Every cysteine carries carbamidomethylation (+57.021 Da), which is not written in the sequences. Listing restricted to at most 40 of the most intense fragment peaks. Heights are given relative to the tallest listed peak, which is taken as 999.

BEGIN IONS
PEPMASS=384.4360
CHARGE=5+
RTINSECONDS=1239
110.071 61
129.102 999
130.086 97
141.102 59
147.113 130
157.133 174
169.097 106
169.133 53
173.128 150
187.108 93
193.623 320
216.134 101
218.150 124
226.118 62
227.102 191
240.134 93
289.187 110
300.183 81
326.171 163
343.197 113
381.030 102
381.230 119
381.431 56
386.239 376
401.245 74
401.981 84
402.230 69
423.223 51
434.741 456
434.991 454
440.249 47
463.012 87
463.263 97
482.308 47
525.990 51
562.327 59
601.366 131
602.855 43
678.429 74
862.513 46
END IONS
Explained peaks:
ion	m/z
y1-H2O	129.102
y1-NH3	130.086
int PA-CO	141.102
y1	147.113
int PA	169.097
y4 2+	193.623
a2	216.134
y2	218.150
b2-H2O	226.118
b2-NH3	227.102
int PAA	240.134
y3	289.187
y9 3+	300.183
b3-NH3	326.171
b3	343.197
precursor-NH3 5+	381.030
precursor-NH3 5+ iso1	381.230
precursor-NH3 5+ iso2	381.431
y4	386.239
y8 2+	401.245
b4-NH3	423.223
b4	440.249
y16 3+	525.990
y12 2+	562.327
y6	601.366
b12 2+	602.855
Peptide: KDVPVKKPAGPSISKPAAK (confidence 99%)
PTMs: none
Chemical formula: C87H152N24O24
Calculated mass: 1917.1411 Da
Matched intensity: 67%
Protein: Myosin light chain 6B (MYL6B, P14649)
Residues: 5-23
Species: Homo sapiens
Observed mass: 1917.144 Da

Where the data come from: Sample origin: Homo sapiens. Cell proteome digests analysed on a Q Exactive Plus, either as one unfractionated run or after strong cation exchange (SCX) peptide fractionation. Proteins were subjected to digestion with trypsin. Fragmentation by HCD.